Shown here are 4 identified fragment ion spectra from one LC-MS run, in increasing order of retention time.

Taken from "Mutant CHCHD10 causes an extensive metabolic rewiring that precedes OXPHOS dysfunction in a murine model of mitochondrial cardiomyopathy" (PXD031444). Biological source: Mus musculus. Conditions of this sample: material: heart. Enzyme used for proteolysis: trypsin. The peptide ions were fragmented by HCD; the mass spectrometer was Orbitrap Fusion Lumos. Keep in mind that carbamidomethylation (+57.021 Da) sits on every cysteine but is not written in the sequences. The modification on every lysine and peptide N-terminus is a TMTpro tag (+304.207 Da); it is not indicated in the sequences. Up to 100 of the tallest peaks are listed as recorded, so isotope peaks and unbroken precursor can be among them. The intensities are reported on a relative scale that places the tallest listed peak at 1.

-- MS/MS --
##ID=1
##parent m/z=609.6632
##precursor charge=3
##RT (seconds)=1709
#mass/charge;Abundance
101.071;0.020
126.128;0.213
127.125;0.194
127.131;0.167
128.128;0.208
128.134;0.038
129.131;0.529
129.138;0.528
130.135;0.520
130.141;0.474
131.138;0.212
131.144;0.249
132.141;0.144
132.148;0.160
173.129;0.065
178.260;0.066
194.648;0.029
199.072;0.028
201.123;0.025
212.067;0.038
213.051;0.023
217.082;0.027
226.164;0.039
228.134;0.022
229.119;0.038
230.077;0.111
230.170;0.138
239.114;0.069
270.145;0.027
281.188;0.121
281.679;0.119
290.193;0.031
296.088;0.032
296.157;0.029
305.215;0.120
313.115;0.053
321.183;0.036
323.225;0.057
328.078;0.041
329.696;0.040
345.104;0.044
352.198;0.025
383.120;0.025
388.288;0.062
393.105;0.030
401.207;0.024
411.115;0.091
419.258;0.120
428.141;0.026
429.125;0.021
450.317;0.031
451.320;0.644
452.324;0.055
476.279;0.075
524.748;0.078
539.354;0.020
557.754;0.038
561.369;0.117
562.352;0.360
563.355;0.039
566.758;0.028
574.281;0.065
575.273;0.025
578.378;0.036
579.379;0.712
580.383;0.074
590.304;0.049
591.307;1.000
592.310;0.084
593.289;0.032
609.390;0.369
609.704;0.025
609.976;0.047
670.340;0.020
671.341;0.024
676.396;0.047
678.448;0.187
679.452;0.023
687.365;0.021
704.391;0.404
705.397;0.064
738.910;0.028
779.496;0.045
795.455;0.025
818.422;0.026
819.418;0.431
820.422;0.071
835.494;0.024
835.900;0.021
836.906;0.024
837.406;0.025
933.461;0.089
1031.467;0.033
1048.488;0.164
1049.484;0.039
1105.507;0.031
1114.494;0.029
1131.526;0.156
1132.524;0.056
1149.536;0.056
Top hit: NGDIDNDTVQK, 99%
Calculated mass: 1825.9667 Da | Backbone bonds with an ion: 10 of 10 | Stretches of unproven order: none
Ion assignments: 451.320 y1 | 226.164 y1²⁺ | 579.379 y2 | 290.193 y2²⁺ | 678.448 y3 | 779.496 y4 | 419.258 b1 | 476.279 b2 | 591.307 b3 | 704.391 b4 | 819.418 b5 | 933.461 b6 | 1048.488 b7 | 1149.536 b8 | 561.369 y2-H2O | 562.352 y2-NH3 | 281.679 y2-NH3²⁺ | 574.281 b3-NH3 | 687.365 b4-NH3 | 1031.467 b7-NH3 | 1131.526 b8-H2O | 676.396 a4 | 173.129 int(TV-CO) | 199.072 int(DT-H2O) | 201.123 int(TV) | 217.082 int(DT) | 228.134 int(VQ) | 229.119 int(DI) | 230.077 int(DN) | 345.104 int(DND) | 101.071 imm. Q | 305.215 whole tag | 126.128 tag reporter | 127.125 tag reporter | 127.131 tag reporter | 128.128 tag reporter | 128.134 tag reporter | 129.131 tag reporter | 129.138 tag reporter | 130.135 tag reporter | 130.141 tag reporter | 131.138 tag reporter | 131.144 tag reporter | 132.141 tag reporter | 132.148 tag reporter | 452.324 y1 M+1 | 563.355 y2-NH3 M+1 | 580.383 y2 M+1 | 592.310 b3 M+1 | 679.452 y3 M+1 | 705.397 b4 M+1 | 820.422 b5 M+1 | 1049.484 b7 M+1 | 1132.524 b8-H2O M+1

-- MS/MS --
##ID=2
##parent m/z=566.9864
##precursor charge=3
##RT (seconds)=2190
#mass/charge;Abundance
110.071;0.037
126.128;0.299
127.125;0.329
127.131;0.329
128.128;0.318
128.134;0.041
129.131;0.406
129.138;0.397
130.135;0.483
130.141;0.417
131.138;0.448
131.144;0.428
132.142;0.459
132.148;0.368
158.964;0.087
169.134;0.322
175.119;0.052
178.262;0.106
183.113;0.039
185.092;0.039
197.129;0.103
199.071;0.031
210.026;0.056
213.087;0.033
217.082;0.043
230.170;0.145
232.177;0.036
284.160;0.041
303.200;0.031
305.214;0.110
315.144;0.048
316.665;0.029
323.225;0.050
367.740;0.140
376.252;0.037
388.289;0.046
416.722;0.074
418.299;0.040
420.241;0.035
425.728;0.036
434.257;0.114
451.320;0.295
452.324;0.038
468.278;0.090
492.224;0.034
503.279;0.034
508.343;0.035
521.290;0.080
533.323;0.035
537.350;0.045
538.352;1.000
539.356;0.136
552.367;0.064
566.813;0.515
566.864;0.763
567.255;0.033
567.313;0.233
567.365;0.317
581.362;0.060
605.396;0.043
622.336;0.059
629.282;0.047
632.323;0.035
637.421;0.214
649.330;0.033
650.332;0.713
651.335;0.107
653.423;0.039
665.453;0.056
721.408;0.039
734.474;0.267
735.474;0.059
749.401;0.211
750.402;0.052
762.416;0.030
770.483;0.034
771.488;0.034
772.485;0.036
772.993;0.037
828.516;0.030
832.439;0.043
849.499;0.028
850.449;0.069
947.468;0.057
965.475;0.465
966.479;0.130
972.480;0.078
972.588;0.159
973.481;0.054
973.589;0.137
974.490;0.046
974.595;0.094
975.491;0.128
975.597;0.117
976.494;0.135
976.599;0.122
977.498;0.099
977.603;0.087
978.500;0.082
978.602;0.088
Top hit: ESEVTDPVSK, 99%
Calculated mass: 1697.9333 Da | Backbone bonds with an ion: 9 of 9 | Stretches of unproven order: none
Ion assignments: 451.320 y1 | 538.352 y2 | 637.421 y3 | 734.474 y4 | 367.740 y4²⁺ | 849.499 y5 | 434.257 b1 | 521.290 b2 | 650.332 b3 | 749.401 b4 | 850.449 b5 | 965.475 b6 | 503.279 b2-H2O | 632.323 b3-H2O | 832.439 b5-H2O | 947.468 b6-H2O | 622.336 a3 | 721.408 a4 | 169.134 int(PV-CO) | 185.092 int(DP-CO) | 197.129 int(PV) | 199.071 int(SE-H2O) | 213.087 int(DP) | 217.082 int(SE) | 284.160 int(PVS) | 305.214 whole tag | 126.128 tag reporter | 127.125 tag reporter | 127.131 tag reporter | 128.128 tag reporter | 128.134 tag reporter | 129.131 tag reporter | 129.138 tag reporter | 130.135 tag reporter | 130.141 tag reporter | 131.138 tag reporter | 131.144 tag reporter | 132.142 tag reporter | 132.148 tag reporter | 452.324 y1 M+1 | 539.356 y2 M+1 | 651.335 b3 M+1 | 735.474 y4 M+1 | 750.402 b4 M+1 | 966.479 b6 M+1

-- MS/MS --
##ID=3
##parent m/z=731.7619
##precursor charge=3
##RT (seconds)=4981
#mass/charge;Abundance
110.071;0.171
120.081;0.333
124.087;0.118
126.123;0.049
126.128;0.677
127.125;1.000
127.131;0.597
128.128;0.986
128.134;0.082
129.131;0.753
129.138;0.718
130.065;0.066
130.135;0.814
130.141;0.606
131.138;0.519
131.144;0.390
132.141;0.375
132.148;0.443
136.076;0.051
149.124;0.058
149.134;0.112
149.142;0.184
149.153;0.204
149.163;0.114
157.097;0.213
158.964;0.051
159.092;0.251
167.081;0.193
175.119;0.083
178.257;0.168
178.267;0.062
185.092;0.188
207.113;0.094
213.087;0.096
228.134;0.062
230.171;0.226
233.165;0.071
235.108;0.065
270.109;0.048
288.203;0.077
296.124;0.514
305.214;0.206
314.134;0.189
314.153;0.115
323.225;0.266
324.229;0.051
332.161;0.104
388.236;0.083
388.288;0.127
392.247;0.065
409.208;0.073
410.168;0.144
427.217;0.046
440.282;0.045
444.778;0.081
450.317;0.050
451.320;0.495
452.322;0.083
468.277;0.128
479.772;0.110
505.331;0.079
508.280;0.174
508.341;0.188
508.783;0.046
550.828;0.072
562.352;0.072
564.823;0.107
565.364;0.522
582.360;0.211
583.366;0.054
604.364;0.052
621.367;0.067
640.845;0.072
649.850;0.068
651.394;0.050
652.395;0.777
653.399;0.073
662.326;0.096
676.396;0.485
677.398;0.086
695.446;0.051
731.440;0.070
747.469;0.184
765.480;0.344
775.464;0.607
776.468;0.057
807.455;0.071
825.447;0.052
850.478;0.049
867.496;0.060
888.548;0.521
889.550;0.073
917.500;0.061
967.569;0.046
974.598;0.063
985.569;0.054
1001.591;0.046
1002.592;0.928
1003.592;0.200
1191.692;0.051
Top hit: SLGNVINPDTIISGGK, 99%
Calculated mass: 2192.2662 Da | Backbone bonds with an ion: 12 of 15 | Stretches of unproven order: P8-I11
Ion assignments: 451.320 y1 | 508.341 y2 | 565.364 y3 | 652.395 y4 | 765.480 y5 | 1191.692 y9 | 392.247 b1 | 505.331 b2 | 562.352 b3 | 676.396 b4 | 775.464 b5 | 888.548 b6 | 1002.592 b7 | 747.469 y5-H2O | 985.569 b7-NH3 | 974.598 a7 | 185.092 int(PD-CO) | 213.087 int(PD) | 228.134 int(IN) | 296.124 int(PDT-H2O) | 314.134 int(PDT) | 427.217 int(PDTI) | 305.214 whole tag | 126.123 tag reporter | 126.128 tag reporter | 127.125 tag reporter | 127.131 tag reporter | 128.128 tag reporter | 128.134 tag reporter | 129.131 tag reporter | 129.138 tag reporter | 130.135 tag reporter | 130.141 tag reporter | 131.138 tag reporter | 131.144 tag reporter | 132.141 tag reporter | 132.148 tag reporter | 452.322 y1 M+1 | 653.399 y4 M+1 | 677.398 b4 M+1 | 776.468 b5 M+1 | 889.550 b6 M+1 | 1003.592 b7 M+1

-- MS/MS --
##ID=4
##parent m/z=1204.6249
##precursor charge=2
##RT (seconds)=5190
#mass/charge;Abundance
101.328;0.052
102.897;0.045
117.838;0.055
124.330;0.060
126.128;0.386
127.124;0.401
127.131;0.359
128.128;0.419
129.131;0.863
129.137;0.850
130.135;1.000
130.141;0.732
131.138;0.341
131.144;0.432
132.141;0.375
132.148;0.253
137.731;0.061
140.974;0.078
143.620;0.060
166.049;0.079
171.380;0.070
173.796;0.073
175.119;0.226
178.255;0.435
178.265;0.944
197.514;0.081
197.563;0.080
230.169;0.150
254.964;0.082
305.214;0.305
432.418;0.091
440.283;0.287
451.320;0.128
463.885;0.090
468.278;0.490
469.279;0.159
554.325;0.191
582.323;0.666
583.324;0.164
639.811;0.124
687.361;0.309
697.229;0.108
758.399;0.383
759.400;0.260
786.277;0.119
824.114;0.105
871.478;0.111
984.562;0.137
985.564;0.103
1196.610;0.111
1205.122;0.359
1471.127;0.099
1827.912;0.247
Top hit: YNPENNTWTLIAPMNVAR, 90%
Calculated mass: 2407.2279 Da | Backbone bonds with an ion: 7 of 17 | Stretches of unproven order: P3-T9, P13-A17
Ion assignments: 175.119 y1 | 687.361 y6 | 758.399 y7 | 871.478 y8 | 984.562 y9 | 468.278 b1 | 582.323 b2 | 440.283 a1 | 554.325 a2 | 305.214 whole tag | 126.128 tag reporter | 127.124 tag reporter | 127.131 tag reporter | 128.128 tag reporter | 129.131 tag reporter | 129.137 tag reporter | 130.135 tag reporter | 130.141 tag reporter | 131.138 tag reporter | 131.144 tag reporter | 132.141 tag reporter | 132.148 tag reporter | 469.279 b1 M+1 | 583.324 b2 M+1 | 759.400 y7 M+1 | 985.564 y9 M+1